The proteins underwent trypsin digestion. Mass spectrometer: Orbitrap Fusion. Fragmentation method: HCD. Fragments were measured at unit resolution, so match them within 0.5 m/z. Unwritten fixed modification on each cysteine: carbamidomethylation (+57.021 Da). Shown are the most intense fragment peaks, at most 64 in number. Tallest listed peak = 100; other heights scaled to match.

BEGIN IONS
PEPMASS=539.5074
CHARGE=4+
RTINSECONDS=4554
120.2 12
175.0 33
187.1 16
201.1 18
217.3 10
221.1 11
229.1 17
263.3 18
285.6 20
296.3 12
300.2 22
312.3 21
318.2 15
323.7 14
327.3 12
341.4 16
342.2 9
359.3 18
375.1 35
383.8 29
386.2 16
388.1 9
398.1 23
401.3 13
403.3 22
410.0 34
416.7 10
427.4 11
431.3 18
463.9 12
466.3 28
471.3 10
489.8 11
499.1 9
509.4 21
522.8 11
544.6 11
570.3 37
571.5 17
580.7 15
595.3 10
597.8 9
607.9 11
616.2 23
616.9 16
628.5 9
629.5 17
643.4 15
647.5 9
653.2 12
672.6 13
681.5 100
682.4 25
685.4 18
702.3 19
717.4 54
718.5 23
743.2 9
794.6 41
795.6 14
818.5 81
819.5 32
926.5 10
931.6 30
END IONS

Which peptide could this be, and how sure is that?
ASHPCQIMADLLTFEEHR
Est. probability: 99%

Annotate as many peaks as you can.
y1 = 175.0, y2 = 312.3, y4 = 570.3, y5 = 717.4, y5^2 = 359.3, y6 = 818.5, y6^2 = 410.0, y7 = 931.6, y7^2 = 466.3, y11^2 = 681.5, b3 = 296.3, b6^2 = 341.4, b7 = 794.6, b9-H2O^2 = 489.8, immonium F = 120.2, y5+i = 718.5, b7+i = 795.6, y6+i = 819.5

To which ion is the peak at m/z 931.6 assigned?
m/z 931.6 is y7: the last 7 residues (LTFEEHR), charge 1+.

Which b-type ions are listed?
b3, b6 and b7.

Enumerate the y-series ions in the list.
y1, y2, y4, y5, y6, y7 and y11.

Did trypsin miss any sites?
Missed sites: 0.